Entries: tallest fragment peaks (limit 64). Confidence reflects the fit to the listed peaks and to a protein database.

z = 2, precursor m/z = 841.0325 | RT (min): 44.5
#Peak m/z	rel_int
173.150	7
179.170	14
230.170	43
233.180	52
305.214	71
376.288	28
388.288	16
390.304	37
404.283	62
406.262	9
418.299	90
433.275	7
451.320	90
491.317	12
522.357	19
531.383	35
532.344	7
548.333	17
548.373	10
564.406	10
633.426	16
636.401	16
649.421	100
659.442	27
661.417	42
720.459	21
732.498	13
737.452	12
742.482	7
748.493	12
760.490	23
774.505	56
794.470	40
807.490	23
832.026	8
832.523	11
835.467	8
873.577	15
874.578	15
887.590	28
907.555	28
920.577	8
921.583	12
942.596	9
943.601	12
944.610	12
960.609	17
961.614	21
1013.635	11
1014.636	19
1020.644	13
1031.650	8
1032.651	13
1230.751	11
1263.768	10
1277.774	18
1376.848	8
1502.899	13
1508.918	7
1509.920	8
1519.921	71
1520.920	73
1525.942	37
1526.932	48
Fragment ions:
305.214 → intact tag
376.288 → a1
404.283 → b1
451.320 → y1
491.317 → b2
522.357 → y2
548.333 → b3
633.426 → a4
636.401 → y3
661.417 → b4
737.452 → y4
774.505 → b5
794.470 → y5
832.026 → parent-H2O^2
832.523 → parent-NH3^2
887.590 → b6
907.555 → y6
944.610 → b7
1020.644 → y7
1277.774 → y10
Proposed sequence: [TMTpro]-VSGLLLGTNAK[TMTpro]
Confidence in the match: 99%
Chemical formula: C63[13C]14H135N15[15N]4O21
Precursor error: +4.4 ppm
Share of listed intensity explained: 37%
Bond coverage: 10 of 10
Protein match: Integrator complex subunit 2 (INTS2, Q9H0H0)
Position in protein: 302-312
Species: Homo sapiens
Termini: one end was not made by the enzyme

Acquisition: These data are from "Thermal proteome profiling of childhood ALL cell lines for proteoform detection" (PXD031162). The sample was prepared from Homo sapiens. The sample: material: cells; health: childhood B cell precursor acute lymphoblastic leukemia; extract: soluble protein after heat treatment; fraction: 56. Proteolysis: trypsin. Recorded with HCD fragmentation (instrument: Q Exactive HF).